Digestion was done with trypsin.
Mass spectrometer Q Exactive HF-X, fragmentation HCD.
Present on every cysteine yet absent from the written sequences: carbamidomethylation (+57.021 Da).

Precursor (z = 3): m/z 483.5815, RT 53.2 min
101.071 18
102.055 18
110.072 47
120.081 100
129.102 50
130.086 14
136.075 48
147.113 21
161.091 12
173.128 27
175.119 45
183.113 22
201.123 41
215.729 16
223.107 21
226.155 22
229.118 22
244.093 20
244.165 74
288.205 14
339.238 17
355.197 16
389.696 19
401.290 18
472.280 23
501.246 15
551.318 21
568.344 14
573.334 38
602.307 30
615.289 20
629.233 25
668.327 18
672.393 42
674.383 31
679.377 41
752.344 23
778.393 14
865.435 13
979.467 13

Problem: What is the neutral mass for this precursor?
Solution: From (m/z − 1.00728) × 3 we get 1447.723 Da.

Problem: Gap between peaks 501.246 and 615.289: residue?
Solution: The two peaks differ by 114.043; this matches asparagine (N), residue mass 114.043.

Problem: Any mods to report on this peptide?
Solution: None.

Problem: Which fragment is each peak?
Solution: {"immonium Q": 101.07, "immonium H": 110.07, "immonium Y": 136.08, "y1": 175.12, "a2": 201.12, "b2": 229.12, "y3": 501.25, "y4": 615.29, "y10++": 668.33, "b6-H2O": 679.38, "y5": 752.34, "y6": 865.44, "y7": 979.47}

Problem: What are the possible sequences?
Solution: {"LDQLNLHNYYR": "very high"}
Probably mixed in: KPLPDQVSIVEPK, 3+, precursor 483.95. Ions: y1 147.11, b2 226.16, y2 244.17, b3 339.24, y4 472.28, b5 551.32, y6 672.39